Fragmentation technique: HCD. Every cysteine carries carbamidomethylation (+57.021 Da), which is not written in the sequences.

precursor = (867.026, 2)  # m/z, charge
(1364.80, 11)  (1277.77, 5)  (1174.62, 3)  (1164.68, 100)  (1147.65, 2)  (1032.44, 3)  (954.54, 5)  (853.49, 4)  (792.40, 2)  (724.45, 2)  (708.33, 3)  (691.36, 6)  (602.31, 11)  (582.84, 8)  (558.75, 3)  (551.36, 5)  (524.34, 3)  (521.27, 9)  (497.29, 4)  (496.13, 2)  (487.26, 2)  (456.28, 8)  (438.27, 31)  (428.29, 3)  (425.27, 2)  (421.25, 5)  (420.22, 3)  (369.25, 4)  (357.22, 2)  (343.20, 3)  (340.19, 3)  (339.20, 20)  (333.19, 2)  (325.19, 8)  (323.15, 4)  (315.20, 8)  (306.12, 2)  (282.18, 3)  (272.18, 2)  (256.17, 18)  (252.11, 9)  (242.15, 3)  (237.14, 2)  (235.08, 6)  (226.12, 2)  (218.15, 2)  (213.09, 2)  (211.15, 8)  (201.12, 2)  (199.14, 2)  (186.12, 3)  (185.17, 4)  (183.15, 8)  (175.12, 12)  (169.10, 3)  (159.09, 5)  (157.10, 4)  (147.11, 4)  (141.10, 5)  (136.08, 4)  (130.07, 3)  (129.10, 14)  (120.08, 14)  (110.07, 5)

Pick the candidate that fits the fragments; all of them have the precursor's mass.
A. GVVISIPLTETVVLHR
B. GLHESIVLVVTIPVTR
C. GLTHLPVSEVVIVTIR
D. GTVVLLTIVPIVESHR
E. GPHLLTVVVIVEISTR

A, namely GVVISIPLTETVVLHR.

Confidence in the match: secure
Fragment assignments:
- 110.07: H immonium
- 129.10: a2
- 157.10: b2
- 175.12: y1
- 183.15: int(IP-CO)
- 199.14: int(VV)
- 201.12: int(IS)
- 211.15: int(IP)
- 256.17: b3
- 369.25: b4
- 425.27: y3
- 428.29: a5
- 438.27: b5-H2O
- 456.28: b5
- 524.34: y4
- 551.36: b6-H2O
- 582.84: y10++
- 724.45: y6
- 853.49: y7
- 954.54: y8
- 1147.65: y10-NH3
- 1164.68: y10
- 1277.77: y11
- 1364.80: y12